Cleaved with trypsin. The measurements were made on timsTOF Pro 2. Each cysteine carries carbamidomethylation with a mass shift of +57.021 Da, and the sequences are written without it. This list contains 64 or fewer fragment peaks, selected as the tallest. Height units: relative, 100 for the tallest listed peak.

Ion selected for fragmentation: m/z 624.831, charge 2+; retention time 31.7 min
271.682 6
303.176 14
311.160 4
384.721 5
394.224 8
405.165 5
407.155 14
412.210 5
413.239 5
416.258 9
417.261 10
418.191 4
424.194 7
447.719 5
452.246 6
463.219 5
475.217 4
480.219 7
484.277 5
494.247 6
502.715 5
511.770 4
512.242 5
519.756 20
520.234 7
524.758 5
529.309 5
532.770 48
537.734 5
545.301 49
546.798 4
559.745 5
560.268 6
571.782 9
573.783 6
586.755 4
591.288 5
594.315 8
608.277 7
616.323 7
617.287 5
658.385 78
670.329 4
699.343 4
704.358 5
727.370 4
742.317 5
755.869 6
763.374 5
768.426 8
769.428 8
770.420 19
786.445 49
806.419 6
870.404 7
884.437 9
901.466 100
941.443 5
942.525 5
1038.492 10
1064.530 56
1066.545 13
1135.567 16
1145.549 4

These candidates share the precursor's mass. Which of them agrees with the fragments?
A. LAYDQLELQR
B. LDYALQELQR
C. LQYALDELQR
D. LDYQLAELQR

A. Ion types: b and y; matched: 11 for A, 7 for B, 5 for C and 6 for D.

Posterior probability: 0.99
Matched peaks:
y7+: 901.466
y5+: 658.385
y8+: 1064.530
y4+: 545.301
y6+: 786.445
y8++: 532.770
y9+: 1135.567
int. YDQ: 407.155
y2+: 303.176
y7-NH3+: 884.437
y3+: 416.258
y6-H2O+: 768.426
precursor-NH3++: 616.323
int. YDQL: 520.234
b4+: 463.219
int. QLEL: 484.277
y6-H2O++: 384.721
b6+: 704.358